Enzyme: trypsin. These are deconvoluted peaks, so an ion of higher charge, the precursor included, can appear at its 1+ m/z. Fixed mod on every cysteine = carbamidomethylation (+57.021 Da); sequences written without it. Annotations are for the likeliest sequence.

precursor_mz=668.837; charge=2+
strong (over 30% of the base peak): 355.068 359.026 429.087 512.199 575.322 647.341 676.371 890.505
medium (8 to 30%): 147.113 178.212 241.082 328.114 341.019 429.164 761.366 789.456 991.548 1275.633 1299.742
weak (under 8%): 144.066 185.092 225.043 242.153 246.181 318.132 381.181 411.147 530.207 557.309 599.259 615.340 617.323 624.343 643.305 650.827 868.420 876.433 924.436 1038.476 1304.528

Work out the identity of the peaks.
ion	m/z
y1 +K	147.113
y2 +V	246.181
y5 +PTM	575.322
y6 +T	676.371
y7 +I	789.456
y8 +T	890.505
y9 +T	991.548
b1 +(ac)-T	144.066
y5-H2O	557.309
b2-H2O	241.082
b3-H2O	328.114
b4-H2O	429.164
b5-H2O	530.207
a3	318.132

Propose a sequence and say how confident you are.
(ac)-TDSTTITPTMVK (very strong, 99%)

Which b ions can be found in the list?
b1.